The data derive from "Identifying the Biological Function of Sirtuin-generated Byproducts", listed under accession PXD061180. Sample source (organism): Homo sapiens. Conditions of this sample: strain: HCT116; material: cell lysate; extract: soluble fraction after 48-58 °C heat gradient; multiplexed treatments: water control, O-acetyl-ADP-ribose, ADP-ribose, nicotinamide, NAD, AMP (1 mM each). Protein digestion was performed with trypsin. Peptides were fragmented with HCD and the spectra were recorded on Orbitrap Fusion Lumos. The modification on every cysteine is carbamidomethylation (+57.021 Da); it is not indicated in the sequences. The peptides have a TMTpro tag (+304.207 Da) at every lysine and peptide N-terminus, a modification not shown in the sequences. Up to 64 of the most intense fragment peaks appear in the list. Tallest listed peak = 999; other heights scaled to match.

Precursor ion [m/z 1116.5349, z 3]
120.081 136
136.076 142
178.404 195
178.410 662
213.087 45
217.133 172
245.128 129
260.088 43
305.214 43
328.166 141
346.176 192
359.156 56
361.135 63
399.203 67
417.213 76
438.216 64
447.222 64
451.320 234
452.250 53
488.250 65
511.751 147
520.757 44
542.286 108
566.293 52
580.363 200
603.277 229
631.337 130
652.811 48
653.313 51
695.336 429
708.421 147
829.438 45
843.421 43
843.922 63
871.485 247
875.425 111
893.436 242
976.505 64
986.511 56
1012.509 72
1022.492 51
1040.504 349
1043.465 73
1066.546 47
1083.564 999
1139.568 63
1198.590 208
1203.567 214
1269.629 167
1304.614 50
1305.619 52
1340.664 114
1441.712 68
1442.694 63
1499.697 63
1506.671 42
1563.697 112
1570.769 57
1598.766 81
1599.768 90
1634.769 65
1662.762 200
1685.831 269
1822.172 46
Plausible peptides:
1. M(+15.99)NEPTFYTSDGVPFTAADPDYQEK	0.99
Modified residues: oxidation on M1
Chemical formula: C137[13C]14H221N29[15N]4O50S
Calculated monoisotopic mass: 3346.5837 Da
Precursor mass error: -0.2 ppm
Bond coverage: 20 of 23
Taxon: Homo sapiens
Cleavage: one end was not made by the enzyme
Labelled peaks:
1083.564  y6
695.336  b3
1040.504  b6
1685.831  y12
871.485  y4
893.436  b5
451.320  y1
603.277  int PFTAAD
1203.567  b7
1198.590  y7
1662.762  b12
580.363  y2
346.176  int PTF
217.133  int PF-CO
1269.629  y8
708.421  y3
136.076  immonium Y
328.166  int PTF-H2O
120.081  immonium F
631.337  b3-CH4SO
245.128  int PF
1340.664  y9
1563.697  b11
875.425  b5-H2O
542.286  y6(2+)
1599.768  b12-CH4SO M+1
1598.766  b12-CH4SO
417.213  int PFTA
1012.509  a6
1441.712  y10
1634.769  a12
488.250  int PFTAA
976.505  b6-CH4SO
361.135  int TSDG
1139.568  b7-CH4SO
1499.697  b11-CH4SO
843.922  y12(2+) M+1
1570.769  y11-H2O
986.511  y5
359.156  int SDGV
452.250  b1
566.293  b2
1305.619  b8 M+1
1022.492  y16(2+)
1304.614  b8
1066.546  y6-NH3
213.087  int DP
829.438  b5-CH4SO
843.421  y12(2+)
260.088  int SDG
305.214  whole tag
1506.671  b10